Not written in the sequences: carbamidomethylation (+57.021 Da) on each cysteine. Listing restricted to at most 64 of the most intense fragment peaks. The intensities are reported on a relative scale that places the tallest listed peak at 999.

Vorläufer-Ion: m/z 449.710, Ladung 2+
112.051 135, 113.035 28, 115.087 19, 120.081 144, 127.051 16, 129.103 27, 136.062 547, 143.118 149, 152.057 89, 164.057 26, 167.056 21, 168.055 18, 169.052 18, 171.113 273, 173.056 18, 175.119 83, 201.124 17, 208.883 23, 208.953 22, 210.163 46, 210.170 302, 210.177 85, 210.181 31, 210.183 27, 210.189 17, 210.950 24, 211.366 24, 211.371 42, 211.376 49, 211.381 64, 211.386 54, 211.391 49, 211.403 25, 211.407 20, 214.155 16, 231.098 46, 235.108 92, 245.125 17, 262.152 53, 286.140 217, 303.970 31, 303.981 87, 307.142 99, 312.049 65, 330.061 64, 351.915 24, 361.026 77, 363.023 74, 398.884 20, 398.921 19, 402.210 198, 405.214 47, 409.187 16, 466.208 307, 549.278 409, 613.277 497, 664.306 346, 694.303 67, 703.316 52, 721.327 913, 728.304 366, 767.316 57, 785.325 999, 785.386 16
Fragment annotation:
| m/z | ion |
|---|---|
| 785.325 | y7 |
| 721.327 | y7-CH4SO |
| 613.277 | y5 |
| 549.278 | y5-CH4SO |
| 728.304 | y6 |
| 664.306 | y6-CH4SO |
| 466.208 | y4 |
| 171.113 | b2 |
| 286.140 | b3 |
| 402.210 | y4-CH4SO |
| 143.118 | a2 |
| 120.081 | imm(F) |
| 307.142 | y5++ |
| 175.119 | y1 |
| 767.316 | y7-H2O |
| 262.152 | y2 |
| 173.056 | internal-GD |
| 245.125 | y2-NH3 |
| 409.187 | y3 |
Hits: {"IGDFGM(ox)SR": 0.99}
Monoisotopic mass: 897.4015 Da; Explained intensity: 66%; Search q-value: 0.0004; Precursor neutral mass: 897.405 Da

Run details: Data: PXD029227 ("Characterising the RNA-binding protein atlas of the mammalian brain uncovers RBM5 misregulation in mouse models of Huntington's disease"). Origin (species): Mus musculus. Conditions of this sample: material: brain hemisphere dissociated cells; genotype: wild type (R6/2 littermate); treatment: not cross-linked; extract: oligo(dT) pull-down of RNA-bound peptides; method: Q Exactive HF, C18 nanoLC, DDA. Proteins were digested with trypsin. Tandem mass spectra were obtained by HCD.